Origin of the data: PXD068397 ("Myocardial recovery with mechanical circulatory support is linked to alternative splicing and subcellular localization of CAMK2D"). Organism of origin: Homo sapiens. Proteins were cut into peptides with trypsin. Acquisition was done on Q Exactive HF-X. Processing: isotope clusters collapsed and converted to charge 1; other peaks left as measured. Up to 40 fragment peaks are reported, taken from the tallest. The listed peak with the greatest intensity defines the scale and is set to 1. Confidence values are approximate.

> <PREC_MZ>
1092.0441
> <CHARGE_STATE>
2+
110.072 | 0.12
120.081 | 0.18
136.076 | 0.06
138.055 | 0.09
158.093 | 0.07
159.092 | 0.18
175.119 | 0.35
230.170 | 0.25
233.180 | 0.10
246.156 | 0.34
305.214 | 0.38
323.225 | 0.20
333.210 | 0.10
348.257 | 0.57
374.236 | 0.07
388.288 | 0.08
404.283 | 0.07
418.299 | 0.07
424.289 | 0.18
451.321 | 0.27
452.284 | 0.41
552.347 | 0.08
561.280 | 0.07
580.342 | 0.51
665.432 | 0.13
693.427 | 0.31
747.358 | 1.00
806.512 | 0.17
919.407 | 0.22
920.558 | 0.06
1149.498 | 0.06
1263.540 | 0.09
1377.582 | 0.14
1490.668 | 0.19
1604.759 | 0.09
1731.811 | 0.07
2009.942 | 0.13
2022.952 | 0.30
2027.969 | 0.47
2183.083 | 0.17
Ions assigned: 175.119: y1 +R, 246.156: y2 +A, 561.280: y4 +WE, 747.358: y5 +W, 919.407: y7 +GD, 1149.498: y9 +TE, 1263.540: y10 +N, 1377.582: y11 +N, 1490.668: y12 +I, 1731.811: y14 +QI, 452.284: b1 +(+304.21)-F, 580.342: b2 +Q, 693.427: b3 +I, 806.512: b4 +I, 920.558: b5 +N, 158.093: y1-NH3, 424.289: a1, 552.347: a2, 665.432: a3, 2183.083: p, 120.081: imm F, 159.092: imm W, 305.214: cleaved tag
Rank 1: (+304.21)-FQIINNTEGDWWEAR, probability 0.99
Modified residues: a TMTpro tag on the N-terminus
Elemental formula: C93[13C]7H144N24[15N]2O29
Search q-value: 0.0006
Protein: Tyrosine-protein kinase Yes (YES1, P07947)
Location: 118-132
Species: Homo sapiens
Precursor neutral mass: 2182.074 Da
Residues whose order the peaks leave open: T7-E8, G9-D10, W12-E13